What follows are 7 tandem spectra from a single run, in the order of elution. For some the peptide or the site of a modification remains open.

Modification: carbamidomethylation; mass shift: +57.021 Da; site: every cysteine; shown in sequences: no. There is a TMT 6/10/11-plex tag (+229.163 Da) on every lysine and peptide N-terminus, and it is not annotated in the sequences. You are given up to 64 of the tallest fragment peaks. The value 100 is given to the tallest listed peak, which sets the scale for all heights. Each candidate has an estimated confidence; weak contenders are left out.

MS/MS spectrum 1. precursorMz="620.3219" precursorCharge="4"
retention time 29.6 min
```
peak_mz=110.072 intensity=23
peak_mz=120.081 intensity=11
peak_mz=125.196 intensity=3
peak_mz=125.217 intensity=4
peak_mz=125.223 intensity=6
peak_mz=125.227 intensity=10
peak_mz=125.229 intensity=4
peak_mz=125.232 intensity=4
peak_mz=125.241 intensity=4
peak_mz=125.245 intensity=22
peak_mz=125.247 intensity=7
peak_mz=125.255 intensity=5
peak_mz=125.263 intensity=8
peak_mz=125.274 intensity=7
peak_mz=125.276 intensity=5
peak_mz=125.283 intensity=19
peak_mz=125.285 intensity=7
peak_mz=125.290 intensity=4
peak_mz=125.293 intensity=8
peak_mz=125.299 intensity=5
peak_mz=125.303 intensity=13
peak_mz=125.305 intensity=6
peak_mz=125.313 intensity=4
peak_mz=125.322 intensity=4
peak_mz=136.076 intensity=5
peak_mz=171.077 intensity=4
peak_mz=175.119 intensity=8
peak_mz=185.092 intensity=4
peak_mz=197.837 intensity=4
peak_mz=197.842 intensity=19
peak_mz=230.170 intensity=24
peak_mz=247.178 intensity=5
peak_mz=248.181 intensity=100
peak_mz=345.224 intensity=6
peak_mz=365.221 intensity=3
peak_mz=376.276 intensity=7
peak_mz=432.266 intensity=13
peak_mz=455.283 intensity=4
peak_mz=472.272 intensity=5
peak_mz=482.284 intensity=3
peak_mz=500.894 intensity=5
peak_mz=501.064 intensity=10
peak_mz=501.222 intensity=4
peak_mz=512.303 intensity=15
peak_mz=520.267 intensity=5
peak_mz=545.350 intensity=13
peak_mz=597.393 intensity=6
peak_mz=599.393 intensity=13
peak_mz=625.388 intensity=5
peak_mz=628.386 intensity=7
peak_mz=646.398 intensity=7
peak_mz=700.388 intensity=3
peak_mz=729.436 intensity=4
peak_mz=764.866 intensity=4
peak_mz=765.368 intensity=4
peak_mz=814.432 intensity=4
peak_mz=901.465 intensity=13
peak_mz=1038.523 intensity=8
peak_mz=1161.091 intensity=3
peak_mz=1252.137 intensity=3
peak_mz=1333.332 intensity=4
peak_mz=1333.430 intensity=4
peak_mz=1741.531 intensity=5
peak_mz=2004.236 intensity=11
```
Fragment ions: y1 +R = 175.119, y3 +GI = 345.224, y4 +H = 482.284, y6 +AF = 700.388, y7 +N = 814.432, y8 +S = 901.465, y9 +H = 1038.523, y14 2+ = 764.866, b2 +TT = 432.266, b3 +I = 545.350, b4 +T = 646.398, b4-H2O = 628.386, b5-H2O = 729.436, immonium H = 110.072, immonium F = 120.081, intact tag = 230.170, y14 2+ iso1 = 765.368
Proposed sequence: TTITTTTSTNSTHSNAFHGIR isolated at M+1 (confident)
Protein match: Epiplakin (A0A8C5CCK4); Organism: Gadus morhua

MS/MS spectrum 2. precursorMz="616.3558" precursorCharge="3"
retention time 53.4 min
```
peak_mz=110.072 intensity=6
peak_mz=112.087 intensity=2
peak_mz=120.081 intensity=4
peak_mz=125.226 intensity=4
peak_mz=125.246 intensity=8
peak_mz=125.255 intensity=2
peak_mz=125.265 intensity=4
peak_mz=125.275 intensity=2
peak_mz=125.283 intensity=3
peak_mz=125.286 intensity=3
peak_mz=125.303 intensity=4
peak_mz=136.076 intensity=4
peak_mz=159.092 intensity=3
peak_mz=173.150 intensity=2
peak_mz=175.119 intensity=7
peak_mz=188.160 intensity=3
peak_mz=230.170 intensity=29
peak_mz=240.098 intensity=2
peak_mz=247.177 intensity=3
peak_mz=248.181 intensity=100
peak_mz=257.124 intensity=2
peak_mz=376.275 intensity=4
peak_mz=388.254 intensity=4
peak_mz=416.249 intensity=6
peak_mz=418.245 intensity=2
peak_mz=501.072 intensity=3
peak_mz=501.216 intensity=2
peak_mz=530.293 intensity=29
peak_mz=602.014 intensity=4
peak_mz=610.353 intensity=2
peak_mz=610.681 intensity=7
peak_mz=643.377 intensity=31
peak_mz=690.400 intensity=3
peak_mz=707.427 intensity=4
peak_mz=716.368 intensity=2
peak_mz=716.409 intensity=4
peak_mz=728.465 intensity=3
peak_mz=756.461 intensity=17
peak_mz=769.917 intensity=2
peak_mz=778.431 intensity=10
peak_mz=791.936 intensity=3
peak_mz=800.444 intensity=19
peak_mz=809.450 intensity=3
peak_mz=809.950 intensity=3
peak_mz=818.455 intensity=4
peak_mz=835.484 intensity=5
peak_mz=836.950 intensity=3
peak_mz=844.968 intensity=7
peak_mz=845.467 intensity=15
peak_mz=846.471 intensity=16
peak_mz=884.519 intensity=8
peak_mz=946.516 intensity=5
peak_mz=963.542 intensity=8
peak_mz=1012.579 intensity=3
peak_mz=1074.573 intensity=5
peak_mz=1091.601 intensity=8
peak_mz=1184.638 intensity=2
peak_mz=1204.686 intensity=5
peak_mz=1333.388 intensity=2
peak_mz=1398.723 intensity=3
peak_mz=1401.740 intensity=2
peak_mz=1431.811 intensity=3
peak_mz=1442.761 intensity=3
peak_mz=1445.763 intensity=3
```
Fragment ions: no assignments
Proposed sequence: not identified

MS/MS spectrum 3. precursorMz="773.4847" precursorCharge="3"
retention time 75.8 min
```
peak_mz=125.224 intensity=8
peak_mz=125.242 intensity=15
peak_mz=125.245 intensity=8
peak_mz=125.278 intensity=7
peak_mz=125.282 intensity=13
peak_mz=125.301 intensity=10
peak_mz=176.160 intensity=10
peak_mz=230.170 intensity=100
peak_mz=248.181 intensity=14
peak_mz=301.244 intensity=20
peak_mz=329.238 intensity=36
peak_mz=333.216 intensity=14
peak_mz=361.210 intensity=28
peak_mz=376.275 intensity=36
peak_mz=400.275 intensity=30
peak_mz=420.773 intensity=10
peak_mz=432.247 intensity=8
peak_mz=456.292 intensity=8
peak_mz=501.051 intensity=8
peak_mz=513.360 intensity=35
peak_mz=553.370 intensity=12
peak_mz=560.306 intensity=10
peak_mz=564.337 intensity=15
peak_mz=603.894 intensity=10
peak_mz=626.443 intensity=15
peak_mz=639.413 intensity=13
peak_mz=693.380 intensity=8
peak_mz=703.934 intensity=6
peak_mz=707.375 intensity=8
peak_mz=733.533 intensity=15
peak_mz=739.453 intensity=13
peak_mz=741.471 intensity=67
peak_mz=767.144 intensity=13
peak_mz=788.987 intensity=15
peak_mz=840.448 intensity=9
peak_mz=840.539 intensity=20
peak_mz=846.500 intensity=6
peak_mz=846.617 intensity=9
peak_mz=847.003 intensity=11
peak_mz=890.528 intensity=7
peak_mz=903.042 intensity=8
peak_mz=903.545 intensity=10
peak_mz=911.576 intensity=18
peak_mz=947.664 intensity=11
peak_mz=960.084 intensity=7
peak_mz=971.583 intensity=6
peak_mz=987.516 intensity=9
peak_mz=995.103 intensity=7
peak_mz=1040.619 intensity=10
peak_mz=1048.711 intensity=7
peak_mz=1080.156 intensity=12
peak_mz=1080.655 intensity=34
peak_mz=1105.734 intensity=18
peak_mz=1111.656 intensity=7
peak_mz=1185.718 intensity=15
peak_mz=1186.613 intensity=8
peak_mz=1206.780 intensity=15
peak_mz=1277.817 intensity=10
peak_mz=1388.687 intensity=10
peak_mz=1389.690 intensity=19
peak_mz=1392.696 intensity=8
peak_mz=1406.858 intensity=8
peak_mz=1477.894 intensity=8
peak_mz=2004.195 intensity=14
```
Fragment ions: y1 +K = 376.275, y2 +K = 733.533, y3 +L = 846.617, y4 +T = 947.664, y5 +T = 1048.711, y6 +G = 1105.734, y6 2+ = 553.370, y7 +T = 1206.780, y7 2+ = 603.894, y8 +A = 1277.817, y8 2+ = 639.413, y9 +E = 1406.858, y9 2+ = 703.934, y10 +A = 1477.894, y10 2+ = 739.453, y11 2+ +V = 788.987, y12 2+ +D = 846.500, y13 2+ +L = 903.042, y15 2+ +AL = 995.103, b1 +V = 329.238, b2 +A = 400.275, b3 +L = 513.360, b4 +L = 626.443, b5 +D = 741.471, b6 +V = 840.539, b7 +A = 911.576, b8 +E = 1040.619, b9 +A = 1111.656, b15 2+ = 971.583, a1 = 301.244, p-H2O 3+ = 767.144, intact tag = 230.170, y12 2+ iso1 = 847.003, y13 2+ iso1 = 903.545
Proposed sequence: VALLDVAEATGTTLKK isolated at M+1 (confident)
Protein match: 15-hydroxyprostaglandin dehydrogenase [NAD(+)] (zgc:56585, A0A8C5B5R8); Organism: Gadus morhua

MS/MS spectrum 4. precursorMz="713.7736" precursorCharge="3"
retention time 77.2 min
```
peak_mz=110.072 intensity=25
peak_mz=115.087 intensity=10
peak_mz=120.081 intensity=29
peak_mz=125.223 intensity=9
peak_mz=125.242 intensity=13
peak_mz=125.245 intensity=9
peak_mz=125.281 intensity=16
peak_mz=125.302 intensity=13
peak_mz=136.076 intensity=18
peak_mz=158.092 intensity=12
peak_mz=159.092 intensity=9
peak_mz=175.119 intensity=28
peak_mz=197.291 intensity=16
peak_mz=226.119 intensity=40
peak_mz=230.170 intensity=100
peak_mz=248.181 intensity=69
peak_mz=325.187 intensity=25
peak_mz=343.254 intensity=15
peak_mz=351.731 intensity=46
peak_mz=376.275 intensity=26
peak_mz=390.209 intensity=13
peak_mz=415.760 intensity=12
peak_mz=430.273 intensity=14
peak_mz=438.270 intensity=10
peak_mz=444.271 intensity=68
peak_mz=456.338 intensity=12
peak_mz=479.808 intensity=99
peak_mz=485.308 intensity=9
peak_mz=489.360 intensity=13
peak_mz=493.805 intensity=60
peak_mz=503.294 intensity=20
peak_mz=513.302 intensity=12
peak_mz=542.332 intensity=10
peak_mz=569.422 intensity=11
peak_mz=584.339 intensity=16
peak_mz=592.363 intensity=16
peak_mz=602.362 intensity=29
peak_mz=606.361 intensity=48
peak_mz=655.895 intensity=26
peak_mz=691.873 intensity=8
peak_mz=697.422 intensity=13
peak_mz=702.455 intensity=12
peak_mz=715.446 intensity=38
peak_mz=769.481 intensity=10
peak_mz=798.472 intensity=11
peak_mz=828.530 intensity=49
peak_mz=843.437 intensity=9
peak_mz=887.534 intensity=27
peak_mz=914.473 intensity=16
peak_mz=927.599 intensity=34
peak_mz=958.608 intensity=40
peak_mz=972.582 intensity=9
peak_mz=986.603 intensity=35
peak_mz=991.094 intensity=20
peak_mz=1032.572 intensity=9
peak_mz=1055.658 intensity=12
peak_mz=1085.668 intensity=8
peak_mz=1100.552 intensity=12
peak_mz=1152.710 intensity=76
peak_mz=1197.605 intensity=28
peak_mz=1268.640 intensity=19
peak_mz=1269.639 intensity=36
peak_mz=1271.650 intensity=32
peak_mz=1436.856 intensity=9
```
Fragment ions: y1 +R = 175.119, y4 +TGG = 390.209, y5 +L = 503.294, y6 +V = 602.362, y7 +L = 715.446, y8 +L = 828.530, y9 +V = 927.599, y10 +Q = 1055.658, y11 +P = 1152.710, y14 +QGV = 1436.856, b2 +KD = 702.455, b2 2+ = 351.731, b3 2+ +Q = 415.760, b4 +G = 887.534, b4 2+ = 444.271, b5 +V = 986.603, b5 2+ = 493.805, b6 2+ +P = 542.332, b7 2+ +Q = 606.361, b8 2+ +V = 655.895, y1-NH3 = 158.092, a5 = 958.608, int(PQ) = 226.119, int(VPQ) = 325.187, int(PQVL) = 438.270, intact tag = 230.170
Proposed sequence: KDQGVPQVLLVLTGGR isolated at M+1 (confident)
Protein match: Collagen type VI alpha 3 chain (COL6A3, A0A8C5FDT2); Organism: Gadus morhua

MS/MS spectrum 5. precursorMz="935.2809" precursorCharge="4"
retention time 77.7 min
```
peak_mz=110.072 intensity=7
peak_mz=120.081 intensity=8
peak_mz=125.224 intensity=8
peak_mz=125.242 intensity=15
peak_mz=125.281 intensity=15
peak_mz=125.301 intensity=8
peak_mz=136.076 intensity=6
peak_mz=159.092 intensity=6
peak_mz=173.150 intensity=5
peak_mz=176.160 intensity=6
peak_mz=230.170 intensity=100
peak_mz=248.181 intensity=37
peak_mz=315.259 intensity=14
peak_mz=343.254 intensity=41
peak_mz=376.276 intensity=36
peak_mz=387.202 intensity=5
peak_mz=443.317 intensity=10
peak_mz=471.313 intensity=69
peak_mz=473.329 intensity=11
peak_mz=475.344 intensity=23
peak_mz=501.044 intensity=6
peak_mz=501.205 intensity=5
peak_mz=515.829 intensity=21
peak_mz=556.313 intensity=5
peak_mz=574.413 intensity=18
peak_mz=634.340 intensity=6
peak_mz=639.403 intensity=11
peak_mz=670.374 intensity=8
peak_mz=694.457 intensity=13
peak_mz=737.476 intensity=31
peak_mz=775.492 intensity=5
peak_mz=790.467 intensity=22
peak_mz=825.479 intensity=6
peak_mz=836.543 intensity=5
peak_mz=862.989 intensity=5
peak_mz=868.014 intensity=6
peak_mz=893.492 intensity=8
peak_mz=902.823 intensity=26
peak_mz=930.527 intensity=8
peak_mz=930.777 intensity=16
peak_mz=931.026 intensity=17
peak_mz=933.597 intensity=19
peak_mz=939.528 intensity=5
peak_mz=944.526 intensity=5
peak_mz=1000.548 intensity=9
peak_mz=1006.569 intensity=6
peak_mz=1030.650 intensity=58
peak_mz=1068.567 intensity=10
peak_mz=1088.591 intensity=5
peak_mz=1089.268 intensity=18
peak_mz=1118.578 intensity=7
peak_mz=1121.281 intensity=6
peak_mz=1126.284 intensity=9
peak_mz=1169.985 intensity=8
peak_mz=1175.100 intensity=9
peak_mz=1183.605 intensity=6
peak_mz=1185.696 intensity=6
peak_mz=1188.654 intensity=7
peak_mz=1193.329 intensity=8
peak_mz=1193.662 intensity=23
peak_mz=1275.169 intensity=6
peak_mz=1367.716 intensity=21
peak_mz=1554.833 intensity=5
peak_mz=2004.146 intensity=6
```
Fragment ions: y1 +K = 376.276, y2 +V = 475.344, y3 +V = 574.413, y4 +Y = 737.476, y5 +V = 836.543, y6 +P = 933.597, y7 +P = 1030.650, y7 2+ = 515.829, y8 2+ +K = 694.457, y11 2+ +SME = 868.014, y13 2+ +YN = 1006.569, y14 3+ +K = 790.467, y22 3+ = 1089.268, b1 +L = 343.254, b2 +Q = 471.313, b4 +PA = 639.403, b5 +W = 825.479, b6 +N = 939.528, b7 +E = 1068.567, b10 +LAD = 1367.716, b11 2+ +K = 862.989, b12 2+ +Y = 944.526, b16 2+ = 1175.100, b17 3+ +K = 902.823, b20 3+ +PPV = 1000.548, a1 = 315.259, a2 = 443.317, p-NH3 4+ = 930.527, int(PPVYV) = 556.313, immonium Y = 136.076, immonium W = 159.092, intact tag = 230.170, p-NH3 4+ iso1 = 930.777, p-NH3 4+ iso2 = 931.026
Proposed sequence: LQPAWNELADKYNSMEKPPVYVVK isolated at M+2 (confident)
Protein match: protein disulfide-isomerase (TXNDC5, A0A8C5BQZ8); Organism: Gadus morhua

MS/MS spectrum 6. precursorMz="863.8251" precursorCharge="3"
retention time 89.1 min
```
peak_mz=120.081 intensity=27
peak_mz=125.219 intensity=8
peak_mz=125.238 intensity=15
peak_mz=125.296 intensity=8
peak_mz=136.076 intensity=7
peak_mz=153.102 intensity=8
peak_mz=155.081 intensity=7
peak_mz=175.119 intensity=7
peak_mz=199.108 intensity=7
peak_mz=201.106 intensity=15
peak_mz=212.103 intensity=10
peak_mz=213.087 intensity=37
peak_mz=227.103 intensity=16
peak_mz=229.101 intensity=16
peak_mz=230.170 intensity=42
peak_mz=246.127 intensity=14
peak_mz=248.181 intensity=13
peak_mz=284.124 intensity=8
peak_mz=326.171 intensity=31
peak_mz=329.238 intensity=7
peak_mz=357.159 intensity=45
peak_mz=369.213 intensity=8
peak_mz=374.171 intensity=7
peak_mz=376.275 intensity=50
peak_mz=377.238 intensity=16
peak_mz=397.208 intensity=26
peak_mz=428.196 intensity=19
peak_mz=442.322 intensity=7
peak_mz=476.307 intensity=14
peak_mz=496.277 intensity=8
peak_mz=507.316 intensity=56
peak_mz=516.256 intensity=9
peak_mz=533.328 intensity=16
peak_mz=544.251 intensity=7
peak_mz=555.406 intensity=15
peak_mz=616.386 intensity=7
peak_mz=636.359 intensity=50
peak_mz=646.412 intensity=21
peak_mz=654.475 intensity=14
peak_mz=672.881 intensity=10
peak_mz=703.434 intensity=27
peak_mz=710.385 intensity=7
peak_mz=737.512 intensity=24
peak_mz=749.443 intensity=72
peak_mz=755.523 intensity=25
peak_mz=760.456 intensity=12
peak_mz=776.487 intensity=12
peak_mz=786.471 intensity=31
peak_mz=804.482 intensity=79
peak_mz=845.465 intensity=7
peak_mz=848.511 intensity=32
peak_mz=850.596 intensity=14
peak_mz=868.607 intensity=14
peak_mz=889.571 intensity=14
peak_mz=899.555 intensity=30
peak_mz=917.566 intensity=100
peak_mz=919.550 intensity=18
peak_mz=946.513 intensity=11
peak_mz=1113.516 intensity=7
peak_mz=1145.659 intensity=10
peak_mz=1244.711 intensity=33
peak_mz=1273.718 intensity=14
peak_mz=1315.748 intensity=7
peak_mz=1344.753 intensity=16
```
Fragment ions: y1 +K = 376.275, y2 +M = 507.316, y3 +E = 636.359, y4 +L = 749.443, y5 +V = 848.511, y6 +A = 919.550, y9 +PDL = 1244.711, y10 +A = 1315.748, b1 +F = 377.238, b2 +V = 476.307, b3 +G = 533.328, b4 +L = 646.412, b5 +G = 703.434, b6 +T = 804.482, b7 +L = 917.566, b9 +PM = 1145.659, b10 +Q = 1273.718, b11 +A = 1344.753, b6-H2O = 786.471, b7-H2O = 899.555, a6 = 776.487, a7 = 889.571, int(PM-CO) = 201.106, int(PD) = 213.087, int(PM) = 229.101, int(APD) = 284.124, int(PDL) = 326.171, int(PMQ) = 357.159, int(GTLP) = 369.213, int(LEM) = 374.171, int(APDL) = 397.208, int(PMQA) = 428.196, int(PDLAV) = 496.277, immonium F = 120.081, intact tag = 230.170
Proposed sequence: FVGLGTLPMQAPDLAVLEMK isolated at M+1 (confident)
Protein match: 2-amino-3-carboxymuconate-6-semialdehyde decarboxylase (ACMSD, A0A8C5AH07); Organism: Gadus morhua

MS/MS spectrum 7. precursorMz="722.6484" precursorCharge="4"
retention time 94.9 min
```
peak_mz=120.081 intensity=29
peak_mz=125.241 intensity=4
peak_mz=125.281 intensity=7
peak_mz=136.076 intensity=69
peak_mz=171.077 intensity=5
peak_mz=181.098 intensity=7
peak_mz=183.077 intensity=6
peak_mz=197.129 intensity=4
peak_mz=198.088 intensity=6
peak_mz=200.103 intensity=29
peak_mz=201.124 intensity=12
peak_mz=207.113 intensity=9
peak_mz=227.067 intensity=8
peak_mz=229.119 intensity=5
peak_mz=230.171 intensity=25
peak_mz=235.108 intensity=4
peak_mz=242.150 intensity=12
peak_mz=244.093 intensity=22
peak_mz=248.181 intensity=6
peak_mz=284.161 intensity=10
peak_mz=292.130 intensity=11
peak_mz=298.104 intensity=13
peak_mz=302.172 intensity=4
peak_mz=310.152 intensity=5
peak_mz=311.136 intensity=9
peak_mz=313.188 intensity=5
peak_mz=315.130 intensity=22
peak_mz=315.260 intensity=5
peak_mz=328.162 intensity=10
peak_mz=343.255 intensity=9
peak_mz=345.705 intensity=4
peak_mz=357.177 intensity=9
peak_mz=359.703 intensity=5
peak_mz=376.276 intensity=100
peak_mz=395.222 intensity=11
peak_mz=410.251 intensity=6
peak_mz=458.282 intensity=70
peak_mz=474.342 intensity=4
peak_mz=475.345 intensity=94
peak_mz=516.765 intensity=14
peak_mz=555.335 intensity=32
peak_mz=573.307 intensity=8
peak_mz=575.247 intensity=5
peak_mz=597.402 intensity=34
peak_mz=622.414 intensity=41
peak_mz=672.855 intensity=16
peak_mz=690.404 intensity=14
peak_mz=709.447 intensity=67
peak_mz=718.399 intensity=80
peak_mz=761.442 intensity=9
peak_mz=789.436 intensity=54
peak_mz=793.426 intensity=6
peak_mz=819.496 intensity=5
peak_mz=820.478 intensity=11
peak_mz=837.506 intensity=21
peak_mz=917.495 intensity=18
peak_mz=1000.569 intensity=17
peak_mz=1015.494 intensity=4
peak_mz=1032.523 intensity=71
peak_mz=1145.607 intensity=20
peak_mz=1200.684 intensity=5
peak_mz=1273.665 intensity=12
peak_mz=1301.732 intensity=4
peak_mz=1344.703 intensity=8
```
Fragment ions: y1 +K = 376.276, y2 +V = 475.345, y3 +F = 622.414, y4 +S = 709.447, y5 +Q = 837.506, y6 +Y = 1000.569, y8 +SL = 1200.684, y9 +T = 1301.732, b1 +L = 343.255, b2 +D = 458.282, b3 +P = 555.335, b4 +Y = 718.399, b5 +A = 789.436, b6 +Q = 917.495, b7 +D = 1032.523, b8 +L = 1145.607, b9 +Q = 1273.665, b10 +A = 1344.703, y5-H2O = 819.496, y5-NH3 = 820.478, y5-H2O 2+ = 410.251, b7-NH3 = 1015.494, a1 = 315.260, a4 = 690.404, a5 = 761.442, int(AQ) = 200.103, int(SL) = 201.124, int(YA-CO) = 207.113, int(DL) = 229.119, int(YA) = 235.108, int(LQ) = 242.150, int(QD) = 244.093, int(LTS-H2O) = 284.161, int(YQ) = 292.130, int(LTS) = 302.172, int(LQA) = 313.188, int(AQD) = 315.130, int(QAQ) = 328.162, int(QDL) = 357.177, int(PYAQD) = 575.247, immonium F = 120.081, immonium Y = 136.076, intact tag = 230.171
Proposed sequence: LDPYAQDLQAQLTSLYQSFVK isolated at M+1 (confident)
Protein match: Apolipoprotein A-I-like (LOC115553333, A0A8C5F819); Organism: Gadus morhua

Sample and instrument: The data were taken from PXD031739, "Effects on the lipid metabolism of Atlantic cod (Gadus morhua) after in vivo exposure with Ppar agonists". The sample was sourced from Gadus morhua. Juvenile male Atlantic cod were injected with the Ppar agonists WY-14,643 or GW501516 at low and high dose, or with solvent control. Liver proteomics with TMT 10-plex labelling was used to study effects on lipid metabolism. The sample: material: liver. enzyme=trypsin. The fragmentation method was HCD, and the measurements were made on Q Exactive.